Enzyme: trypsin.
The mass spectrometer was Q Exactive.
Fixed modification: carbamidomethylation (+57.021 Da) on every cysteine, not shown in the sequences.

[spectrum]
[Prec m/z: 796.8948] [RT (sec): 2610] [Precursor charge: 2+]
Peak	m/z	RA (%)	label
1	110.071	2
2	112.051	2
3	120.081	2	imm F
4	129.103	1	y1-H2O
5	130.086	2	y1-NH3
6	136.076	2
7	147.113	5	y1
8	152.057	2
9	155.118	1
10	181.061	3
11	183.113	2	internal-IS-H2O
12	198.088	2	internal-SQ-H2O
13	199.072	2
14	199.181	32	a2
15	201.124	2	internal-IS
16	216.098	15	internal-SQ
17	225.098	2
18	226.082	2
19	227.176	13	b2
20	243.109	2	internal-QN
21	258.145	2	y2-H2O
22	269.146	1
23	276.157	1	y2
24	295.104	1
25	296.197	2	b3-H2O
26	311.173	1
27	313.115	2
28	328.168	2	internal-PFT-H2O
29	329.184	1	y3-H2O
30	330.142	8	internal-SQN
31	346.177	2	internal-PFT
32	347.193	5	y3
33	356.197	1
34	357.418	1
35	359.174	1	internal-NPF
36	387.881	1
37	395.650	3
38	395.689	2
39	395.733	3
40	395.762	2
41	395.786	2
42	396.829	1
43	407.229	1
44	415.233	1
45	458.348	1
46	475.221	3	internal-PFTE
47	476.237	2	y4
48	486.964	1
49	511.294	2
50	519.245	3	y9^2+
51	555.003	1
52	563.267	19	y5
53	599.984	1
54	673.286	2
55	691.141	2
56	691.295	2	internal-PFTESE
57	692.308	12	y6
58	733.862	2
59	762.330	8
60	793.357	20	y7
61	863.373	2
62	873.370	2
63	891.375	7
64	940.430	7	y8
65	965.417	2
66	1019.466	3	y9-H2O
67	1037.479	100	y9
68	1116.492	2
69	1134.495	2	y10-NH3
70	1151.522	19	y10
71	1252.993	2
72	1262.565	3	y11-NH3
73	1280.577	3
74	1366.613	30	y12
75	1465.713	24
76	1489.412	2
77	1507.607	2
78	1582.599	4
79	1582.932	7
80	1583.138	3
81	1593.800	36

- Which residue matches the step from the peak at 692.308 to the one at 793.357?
  The observed gap, 101.049, agrees with the residue mass of threonine (T), 101.048.

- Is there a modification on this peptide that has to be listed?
  Negative.

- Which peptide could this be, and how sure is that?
  IISQNPFTESEAEK
Assignment confidence: firm

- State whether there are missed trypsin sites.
  There are none.

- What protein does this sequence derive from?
  ABC transporter ATP-binding protein (FUT82_16285, A0A0B7GWJ2, Treponema phagedenis), residues 515 to 528.

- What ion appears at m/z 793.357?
  The identity of the m/z 793.357 peak is y7: the last 7 residues (TESEAEK), charge 1+.